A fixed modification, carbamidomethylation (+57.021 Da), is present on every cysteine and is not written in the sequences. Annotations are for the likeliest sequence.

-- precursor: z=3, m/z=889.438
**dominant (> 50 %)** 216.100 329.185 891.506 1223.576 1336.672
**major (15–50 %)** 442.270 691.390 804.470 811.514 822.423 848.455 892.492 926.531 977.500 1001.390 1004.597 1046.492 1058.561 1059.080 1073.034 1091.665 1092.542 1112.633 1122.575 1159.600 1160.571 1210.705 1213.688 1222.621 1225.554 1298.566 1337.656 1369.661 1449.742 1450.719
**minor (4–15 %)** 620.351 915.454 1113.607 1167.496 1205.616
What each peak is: 620.351: y5, 691.390: y6, 804.470: y7, 891.506: y8, 1004.597: y9, 1001.390: b9, 1298.566: b12
Matches:
#1 AVDMTCHGEPSLYNSLSIAMQTLK - fairly confident, 90%
Modified residues: only the fixed ones
Molecular formula: C113H184N30O38S3
Monoisotopic mass: 2665.2550 Da
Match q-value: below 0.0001
Protein: General transcription factor IIH subunit 2 (GTF2H2, Q13888)
Position in protein: 134-157
Species: Homo sapiens
Residues whose order the peaks leave open: A1-E9, P10-L12, Y13-S15, M20-K24

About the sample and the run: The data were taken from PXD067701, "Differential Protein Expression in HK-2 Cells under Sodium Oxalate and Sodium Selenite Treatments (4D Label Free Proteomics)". Sample organism: Homo sapiens. The sample: strain: HK-2; material: cells. The enzyme used for digestion was trypsin. Fragmentation: HCD; instrument: Q Exactive.